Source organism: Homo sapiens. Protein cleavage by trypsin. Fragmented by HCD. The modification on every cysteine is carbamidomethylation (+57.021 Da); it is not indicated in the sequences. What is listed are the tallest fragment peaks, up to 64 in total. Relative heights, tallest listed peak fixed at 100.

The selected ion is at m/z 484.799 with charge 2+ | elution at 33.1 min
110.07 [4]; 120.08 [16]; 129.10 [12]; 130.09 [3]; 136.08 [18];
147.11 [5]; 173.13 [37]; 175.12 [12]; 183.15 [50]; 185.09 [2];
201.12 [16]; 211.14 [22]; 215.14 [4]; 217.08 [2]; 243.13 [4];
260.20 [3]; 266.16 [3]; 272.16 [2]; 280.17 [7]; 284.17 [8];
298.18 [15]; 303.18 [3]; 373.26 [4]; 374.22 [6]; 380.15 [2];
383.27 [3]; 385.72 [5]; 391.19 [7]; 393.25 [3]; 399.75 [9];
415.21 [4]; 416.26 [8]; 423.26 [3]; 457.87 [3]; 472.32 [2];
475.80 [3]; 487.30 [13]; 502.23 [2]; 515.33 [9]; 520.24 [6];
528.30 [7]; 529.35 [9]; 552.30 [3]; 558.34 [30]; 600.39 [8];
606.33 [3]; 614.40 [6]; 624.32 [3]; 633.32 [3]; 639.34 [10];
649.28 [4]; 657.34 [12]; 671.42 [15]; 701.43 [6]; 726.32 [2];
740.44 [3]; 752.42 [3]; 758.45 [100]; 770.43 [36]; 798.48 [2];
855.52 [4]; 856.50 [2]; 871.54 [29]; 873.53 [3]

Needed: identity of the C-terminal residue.
That is arginine (R).

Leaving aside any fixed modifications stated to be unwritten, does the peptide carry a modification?
Negative.

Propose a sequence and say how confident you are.
PLSIALAQR (99%)

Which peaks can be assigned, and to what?
173.13 internal LS-CO, 175.12 y1, 183.15 a2, 201.12 internal LS, 211.14 b2, 272.16 internal SIA, 280.17 b3-H2O, 298.18 b3, 303.18 y2, 374.22 y3, 393.25 b4-H2O, 475.80 prec-H2O^2, 487.30 y4, 558.34 y5, 671.42 y6, 740.44 y7-H2O, 758.45 y7, 871.54 y8

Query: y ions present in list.
y1, y2, y3, y4, y5, y6, y7 and y8.

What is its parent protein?
Polyadenylate-binding protein 4-like (PABPC4L, P0CB38), residues 361 to 369.

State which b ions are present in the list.
b2 and b3.